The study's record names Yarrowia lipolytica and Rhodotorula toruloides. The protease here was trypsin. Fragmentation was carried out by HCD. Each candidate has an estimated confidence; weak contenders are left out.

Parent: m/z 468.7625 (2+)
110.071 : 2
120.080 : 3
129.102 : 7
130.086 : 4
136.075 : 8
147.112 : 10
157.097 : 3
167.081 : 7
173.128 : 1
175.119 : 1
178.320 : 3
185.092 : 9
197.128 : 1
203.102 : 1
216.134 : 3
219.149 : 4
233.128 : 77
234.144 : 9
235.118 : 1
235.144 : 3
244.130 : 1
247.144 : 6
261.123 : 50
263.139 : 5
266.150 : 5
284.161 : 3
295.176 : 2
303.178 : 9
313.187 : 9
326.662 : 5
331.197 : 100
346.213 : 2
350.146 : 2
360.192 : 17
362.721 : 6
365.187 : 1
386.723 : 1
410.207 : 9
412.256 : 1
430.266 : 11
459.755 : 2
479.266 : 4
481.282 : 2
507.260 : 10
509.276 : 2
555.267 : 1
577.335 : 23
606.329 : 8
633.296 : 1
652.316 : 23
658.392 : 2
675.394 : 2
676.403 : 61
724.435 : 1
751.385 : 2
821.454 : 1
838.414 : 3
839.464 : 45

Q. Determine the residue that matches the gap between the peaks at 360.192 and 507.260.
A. The spacing of 147.068 matches phenylalanine (F), whose residue mass is 147.068.

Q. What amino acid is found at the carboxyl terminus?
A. K, that is, lysine.

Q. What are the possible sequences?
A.
#1 PYVFVPSK - 0.99

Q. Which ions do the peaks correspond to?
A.
- immonium F, 120.080
- y_1-H2O, 129.102
- y_1-NH3, 130.086
- immonium Y, 136.075
- y_1, 147.112
- internal PS-CO, 157.097
- internal PS-H2O, 167.081
- internal PS, 185.092
- internal VP, 197.128
- y_2-H2O, 216.134
- internal VF-CO, 219.149
- a_2, 233.128
- y_2, 234.144
- internal YV-CO, 235.144
- internal VF, 247.144
- b_2, 261.123
- internal YV, 263.139
- internal VPS-H2O, 266.150
- internal VPS, 284.161
- y_3-H2O, 313.187
- y_3, 331.197
- internal VFV, 346.213
- b_3, 360.192
- internal YVF, 410.207
- y_4-H2O, 412.256
- y_4, 430.266
- p-H2O^2+, 459.755
- a_4, 479.266
- b_4, 507.260
- internal YVFV, 509.276
- y_5, 577.335
- b_5, 606.329
- y_6-H2O, 658.392
- y_6, 676.403
- y_7-H2O, 821.454
- y_7, 839.464

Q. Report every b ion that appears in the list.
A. b2, b3, b4 and b5.

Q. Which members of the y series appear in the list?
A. y1, y2, y3, y4, y5, y6 and y7.